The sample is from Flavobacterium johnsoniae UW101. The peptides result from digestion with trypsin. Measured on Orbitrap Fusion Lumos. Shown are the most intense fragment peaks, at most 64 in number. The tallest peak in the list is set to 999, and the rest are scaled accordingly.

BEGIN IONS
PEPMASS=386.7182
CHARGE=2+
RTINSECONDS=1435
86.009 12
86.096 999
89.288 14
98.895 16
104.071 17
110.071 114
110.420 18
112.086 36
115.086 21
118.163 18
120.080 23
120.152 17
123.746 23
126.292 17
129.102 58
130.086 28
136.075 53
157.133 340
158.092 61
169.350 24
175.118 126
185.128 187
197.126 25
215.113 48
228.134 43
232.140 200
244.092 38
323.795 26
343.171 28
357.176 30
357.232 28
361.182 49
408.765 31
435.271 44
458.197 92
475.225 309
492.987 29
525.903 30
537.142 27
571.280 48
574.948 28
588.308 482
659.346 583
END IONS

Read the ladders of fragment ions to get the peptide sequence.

The precursor's neutral mass is 771.422 Da, given m/z 386.7182 and charge 2+.

y series read C-terminus first; origin at water plus a proton (19.018):
y1 175.118: +156.100 = R
y2 232.140: +57.022 = G
y3 361.182: +129.042 = E
y4 475.225: +114.043 = N
y5 588.308: +113.083 = L/I
y6 659.346: +71.038 = A
Between the last y ion and the whole peptide (MH+): 113.08 = L/I

Peptide: IALNEGR | calculated mass: 771.424 Da. The steps do not tell L from I, so the letters chosen there are not shown by the ladders.

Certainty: confident
Fragment matches:
imm. L/I: 86.10
imm. R-17: 112.09
a2: 157.13
y1-17: 158.09
y1: 175.12
b2: 185.13
y2-17: 215.11
int. LN: 228.13
y2: 232.14
int. NE: 244.09
y3-18: 343.17
int. LNE: 357.18
y3: 361.18
y4-17: 458.20
y4: 475.23
y5-17: 571.28
y5: 588.31
y6: 659.35